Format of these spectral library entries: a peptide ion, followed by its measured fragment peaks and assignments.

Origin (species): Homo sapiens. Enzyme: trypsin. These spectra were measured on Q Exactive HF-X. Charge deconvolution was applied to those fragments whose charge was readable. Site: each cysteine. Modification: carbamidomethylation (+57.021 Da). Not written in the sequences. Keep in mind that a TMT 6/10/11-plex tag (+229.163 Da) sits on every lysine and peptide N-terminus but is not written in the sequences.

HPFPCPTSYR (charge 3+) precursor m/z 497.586
101.071 34
110.071 93 imm. H
115.086 37
120.081 22 imm. F
133.043 12 imm. C(cam)
136.076 37 imm. Y
156.102 42
158.092 17 y1-NH3
167.081 11
173.150 28
175.119 57 y1
175.156 15
176.160 21
186.153 14
188.160 14
212.103 14
213.126 18
213.133 21
213.658 16
217.133 36
229.166 38
230.096 51
230.113 12
230.152 23
230.170 309 tag ion
243.160 18
248.180 15
258.091 36
301.207 11
306.178 11 b3²⁺
318.709 15
339.233 32 a1
345.225 13
361.210 16
361.236 14
365.238 21
367.229 173 b1
375.272 26
376.275 123
392.229 10
393.233 32
431.244 20
432.247 72
446.271 37 b2-H2O
463.307 49
464.281 17 b2
488.813 19
489.360 20
506.273 14
507.276 39
516.297 10
517.335 10
526.261 17 y4
544.328 13
545.331 62
574.338 14
583.355 154 a3
591.365 51
602.400 13
603.402 50
606.286 16 y5-NH3
611.350 54 b3
620.360 23
623.314 124 y5
638.370 11
673.392 18
754.366 30
765.464 13
766.466 31
783.344 32 y6
820.474 15
822.501 12
835.516 18
836.504 46
837.501 191
839.506 231
872.597 13
880.396 47 y7
889.434 11
901.563 12
977.601 31
994.625 999
1003.580 20
1016.593 40
1048.692 12
1103.623 18
1316.737 19
1333.777 25
1337.780 14
Confidence in the match: 99%